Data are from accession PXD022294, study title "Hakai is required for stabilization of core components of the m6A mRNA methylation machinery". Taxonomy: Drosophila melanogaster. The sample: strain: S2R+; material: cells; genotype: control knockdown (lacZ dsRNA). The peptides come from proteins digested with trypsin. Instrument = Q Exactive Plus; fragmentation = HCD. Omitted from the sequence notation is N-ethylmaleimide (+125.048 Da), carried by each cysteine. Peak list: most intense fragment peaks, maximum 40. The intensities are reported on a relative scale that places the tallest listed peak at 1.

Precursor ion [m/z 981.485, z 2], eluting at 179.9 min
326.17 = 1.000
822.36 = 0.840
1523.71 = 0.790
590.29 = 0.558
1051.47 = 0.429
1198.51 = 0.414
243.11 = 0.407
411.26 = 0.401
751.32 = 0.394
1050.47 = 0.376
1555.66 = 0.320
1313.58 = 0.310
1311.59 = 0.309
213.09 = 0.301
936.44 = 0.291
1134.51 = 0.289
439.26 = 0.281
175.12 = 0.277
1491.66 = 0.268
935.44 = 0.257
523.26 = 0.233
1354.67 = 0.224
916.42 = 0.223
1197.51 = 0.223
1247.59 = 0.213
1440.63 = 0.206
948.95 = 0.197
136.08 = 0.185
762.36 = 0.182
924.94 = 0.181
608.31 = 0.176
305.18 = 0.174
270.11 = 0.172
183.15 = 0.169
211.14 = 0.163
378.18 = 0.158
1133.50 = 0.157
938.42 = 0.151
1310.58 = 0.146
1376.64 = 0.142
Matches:
* IPDLPINNFTNDW[+15.9949]TTGK (prob. 0.75)
Neutral mass: 1960.955 Da
Ion assignments:
b3 326.17
y13 1523.71
y5-H2O 590.29
a4 411.26
y11 1313.58
b4 439.26
b12 1354.67
y13^2 762.36
y16^2 924.94
y5 608.31
y3 305.18
a2 183.15
b2 211.14
y8 938.42